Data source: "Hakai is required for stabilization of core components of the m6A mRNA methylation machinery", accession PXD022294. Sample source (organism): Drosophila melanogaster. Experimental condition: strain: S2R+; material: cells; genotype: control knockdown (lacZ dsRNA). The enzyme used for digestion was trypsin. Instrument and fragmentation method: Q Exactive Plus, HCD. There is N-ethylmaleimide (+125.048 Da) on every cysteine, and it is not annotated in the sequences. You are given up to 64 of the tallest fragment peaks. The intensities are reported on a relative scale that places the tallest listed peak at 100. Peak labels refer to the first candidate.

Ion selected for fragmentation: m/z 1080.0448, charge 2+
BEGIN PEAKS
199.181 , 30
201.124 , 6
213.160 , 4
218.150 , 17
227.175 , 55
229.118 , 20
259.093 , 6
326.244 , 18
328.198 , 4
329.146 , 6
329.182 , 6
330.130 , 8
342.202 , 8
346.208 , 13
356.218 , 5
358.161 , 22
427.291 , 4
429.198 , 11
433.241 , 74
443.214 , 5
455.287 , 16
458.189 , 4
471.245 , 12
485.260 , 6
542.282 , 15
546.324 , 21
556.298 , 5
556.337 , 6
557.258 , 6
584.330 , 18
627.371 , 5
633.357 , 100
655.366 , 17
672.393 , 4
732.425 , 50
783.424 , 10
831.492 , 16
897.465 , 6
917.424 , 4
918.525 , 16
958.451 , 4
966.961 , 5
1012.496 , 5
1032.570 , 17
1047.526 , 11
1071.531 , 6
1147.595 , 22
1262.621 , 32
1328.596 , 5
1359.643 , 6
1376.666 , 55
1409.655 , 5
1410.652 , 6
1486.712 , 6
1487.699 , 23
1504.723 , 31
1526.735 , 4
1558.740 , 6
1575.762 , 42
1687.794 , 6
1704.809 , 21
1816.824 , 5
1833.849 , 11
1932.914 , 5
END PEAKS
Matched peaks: {"y2": 218.15, "y3": 346.21, "y4": 433.24, "y5": 546.32, "y6": 633.36, "y7": 732.43, "y8": 831.49, "y9": 918.53, "y10": 1032.57, "y11": 1147.60, "y12": 1262.62, "y13": 1376.67, "y14": 1504.72, "y15": 1575.76, "y16": 1704.81, "y17": 1833.85, "y17++": 917.42, "y18": 1932.91, "y18++": 966.96, "b2": 227.18, "b3": 326.24, "b4": 455.29, "b5": 584.33, "b6": 655.37, "b7": 783.42, "b8": 897.47, "b9": 1012.50, "b12": 1328.60, "b14": 1526.74, "y2-NH3": 201.12, "y3-H2O": 328.20, "y3-NH3": 329.18, "y13-NH3": 1359.64, "y14-H2O": 1486.71, "y14-NH3": 1487.70, "y15-NH3": 1558.74, "y17-NH3": 1816.82, "y18-NH3++": 958.45, "b13-H2O": 1409.66, "a2": 199.18, "a4": 427.29, "a5": 556.34, "a6": 627.37, "precursor-NH3++": 1071.53, "int IV": 213.16, "int VE": 229.12, "int EE": 259.09, "int EAQ": 329.15, "int EEA": 330.13, "int IVE": 342.20, "int VEE": 358.16, "int VEEA": 429.20, "int EEAQ": 458.19, "int IVEE": 471.25, "b13-H2O isotope": 1410.65}
Match: LIVEEAQNDDNSVVSLSQAK (99%)
Mods: none; Chemical formula: C90H151N25O36; Explained intensity: 94%; Backbone bonds with an ion: 17 of 19; Measured neutral mass: 2158.075 Da; Residues whose order the peaks leave open: A19-K20